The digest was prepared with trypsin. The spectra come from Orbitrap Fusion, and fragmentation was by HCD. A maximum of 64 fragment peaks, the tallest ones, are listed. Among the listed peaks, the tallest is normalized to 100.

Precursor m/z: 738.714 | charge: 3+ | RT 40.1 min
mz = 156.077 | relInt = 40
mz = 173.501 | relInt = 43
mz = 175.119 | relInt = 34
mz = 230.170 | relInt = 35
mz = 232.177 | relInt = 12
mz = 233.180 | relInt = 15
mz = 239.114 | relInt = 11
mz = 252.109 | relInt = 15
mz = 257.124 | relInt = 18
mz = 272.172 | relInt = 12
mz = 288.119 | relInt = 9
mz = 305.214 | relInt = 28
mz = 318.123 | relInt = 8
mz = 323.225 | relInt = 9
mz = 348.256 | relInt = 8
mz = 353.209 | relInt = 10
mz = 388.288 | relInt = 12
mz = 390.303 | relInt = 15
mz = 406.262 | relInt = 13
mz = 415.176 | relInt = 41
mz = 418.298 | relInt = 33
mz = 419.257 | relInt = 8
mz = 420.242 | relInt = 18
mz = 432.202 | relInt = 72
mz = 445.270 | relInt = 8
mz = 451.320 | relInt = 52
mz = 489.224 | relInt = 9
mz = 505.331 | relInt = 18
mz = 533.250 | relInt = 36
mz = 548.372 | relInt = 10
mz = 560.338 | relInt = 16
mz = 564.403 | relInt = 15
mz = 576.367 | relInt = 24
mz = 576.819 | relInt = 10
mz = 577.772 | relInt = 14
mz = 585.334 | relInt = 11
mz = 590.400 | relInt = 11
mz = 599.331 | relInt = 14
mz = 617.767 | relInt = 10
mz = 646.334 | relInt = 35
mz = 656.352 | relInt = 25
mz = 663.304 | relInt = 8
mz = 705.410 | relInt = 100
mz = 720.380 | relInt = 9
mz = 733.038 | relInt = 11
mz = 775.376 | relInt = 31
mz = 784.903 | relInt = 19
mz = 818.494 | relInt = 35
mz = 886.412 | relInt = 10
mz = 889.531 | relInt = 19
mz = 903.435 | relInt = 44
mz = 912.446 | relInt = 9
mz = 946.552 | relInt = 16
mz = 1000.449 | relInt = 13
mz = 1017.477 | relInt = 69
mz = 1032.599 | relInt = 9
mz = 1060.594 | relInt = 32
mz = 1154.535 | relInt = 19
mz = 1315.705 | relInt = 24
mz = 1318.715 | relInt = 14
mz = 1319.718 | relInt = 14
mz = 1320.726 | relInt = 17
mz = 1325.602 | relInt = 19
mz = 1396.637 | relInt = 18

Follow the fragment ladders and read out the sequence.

The precursor at m/z 738.714, charge 3+, has a neutral mass of 2213.120 Da.

y series from the C-terminal end, starting value H2O + H+ (19.018):
y1 175.119: +156.101 = R
y3 432.202: +257.083 = maybe C(+57.02) + P, or E + Q; order not shown
y4 533.250: +101.048 = T
y5 646.334: +113.084 = L/I
y6 775.376: +129.042 = E
y7 903.435: +128.059 = Q
y8 1017.477: +114.042 = N
y9 1154.535: +137.058 = H
y11 1325.602: +171.067 = maybe G + N; order not shown
y12 1396.637: +71.035 = A
The gap from the last y ion to the whole peptide (MH+) is 817.49, which corresponds to a gap that this step does not resolve

b series, reading in from the N-terminus, initial value a proton (1.007):
b1 418.298: +417.291 = L/I with the terminal +304.21
b2 505.331: +87.033 = S
b3 576.367: +71.036 = A
b4 705.410: +129.043 = E
b5 818.494: +113.084 = L/I
b6 889.531: +71.037 = A
b7 946.552: +57.021 = G
b8 1060.594: +114.042 = N

So far the sequence reads [TMTpro]-LSAELAGNHNQELT(257.083 Da)R, with masses in place of the unread parts. Any L could be I.

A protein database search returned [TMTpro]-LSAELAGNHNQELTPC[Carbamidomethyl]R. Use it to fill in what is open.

PC[Carbamidomethyl] weighs 257.083, for the gap of 257.083.
Total: 2213.118 Da calculated, 2213.120 Da from the precursor.

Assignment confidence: 99%
Fragment assignments: y1 175.119, internal-NH 252.109, internal-SAE 288.119, cleaved tag 305.214, y2-NH3 318.123, a1 390.303, y3-NH3 415.176, b1 418.298, y3 432.202, b2 505.331, y4 533.250, a3 548.372, b3 576.367, y9²⁺ 577.772, b9²⁺ 599.331, y5 646.334, b10²⁺ 656.352, y11²⁺ 663.304, b4 705.410, b11²⁺ 720.380, precursor-NH3³⁺ 733.038, y6 775.376, b12²⁺ 784.903, b5 818.494, y7-NH3 886.412, b6 889.531, y7 903.435, b7 946.552, y8-NH3 1000.449, y8 1017.477, a8 1032.599, b8 1060.594, y9 1154.535, y11 1325.602, y12 1396.637